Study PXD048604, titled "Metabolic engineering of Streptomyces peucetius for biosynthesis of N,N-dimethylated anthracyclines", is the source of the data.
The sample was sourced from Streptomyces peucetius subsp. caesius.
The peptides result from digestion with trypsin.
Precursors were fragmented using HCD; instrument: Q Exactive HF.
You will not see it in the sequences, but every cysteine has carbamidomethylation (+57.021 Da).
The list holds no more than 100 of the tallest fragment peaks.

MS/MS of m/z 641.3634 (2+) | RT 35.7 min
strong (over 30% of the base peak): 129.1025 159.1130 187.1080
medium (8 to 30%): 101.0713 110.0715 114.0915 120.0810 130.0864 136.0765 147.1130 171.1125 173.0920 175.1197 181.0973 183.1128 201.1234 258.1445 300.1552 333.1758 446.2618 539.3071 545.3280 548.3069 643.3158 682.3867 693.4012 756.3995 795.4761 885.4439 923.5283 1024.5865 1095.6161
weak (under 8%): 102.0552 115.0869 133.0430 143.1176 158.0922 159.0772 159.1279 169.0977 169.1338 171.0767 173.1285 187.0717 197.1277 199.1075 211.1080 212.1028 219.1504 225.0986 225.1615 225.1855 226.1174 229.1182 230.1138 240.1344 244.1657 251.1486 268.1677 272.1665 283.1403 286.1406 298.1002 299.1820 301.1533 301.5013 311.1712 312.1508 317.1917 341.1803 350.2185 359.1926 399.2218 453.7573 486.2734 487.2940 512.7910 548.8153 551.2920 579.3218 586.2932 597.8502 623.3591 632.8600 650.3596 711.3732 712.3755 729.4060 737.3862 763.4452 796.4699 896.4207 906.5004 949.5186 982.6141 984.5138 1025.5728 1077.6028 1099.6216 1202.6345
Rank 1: SVATQLHVLGEK (confidence 99%)
Modifications: none
Molecular formula: C56H96N16O18
Matched intensity: 62%
Bonds covered: 10 of 11
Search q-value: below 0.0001
Protein match: Methyltransferase (OGH68_09165, A0ABY6I3S8)
Taxon: Streptomyces peucetius
Order not shown by the fragments: G10-E11
Ion assignments: imm Q 101.0713; imm E 102.0552; imm H 110.0715; y1-H2O 129.1025; y1-NH3 130.0864; int. VA-CO 143.1176; y1 147.1130; int. GE-CO 159.0772; a2 159.1130; b2-H2O 169.0977; int. VA 171.1125; int. AT 173.0920; int. GE 187.0717; b2 187.1080; int. TQ-H2O 212.1028; int. TQ 230.1138; b3-H2O 240.1344; int. LH 251.1486; b3 258.1445; int. ATQ-H2O 283.1403; int. LGE 300.1552; int. ATQ 301.1533; y3 333.1758; b4-H2O 341.1803; int. LHV 350.2185; b4 359.1926; int. VLGE 399.2218; y4 446.2618; y8-NH3^2+ 453.7573; y9^2+ 512.7910; y10-H2O^2+ 539.3071; y5 545.3280; y10^2+ 548.3069; y11^2+ 597.8502; y6 682.3867; b7 737.3862; y7 795.4761; y8-NH3 906.5004; y8 923.5283; y9 1024.5865; y10-H2O 1077.6028; y10 1095.6161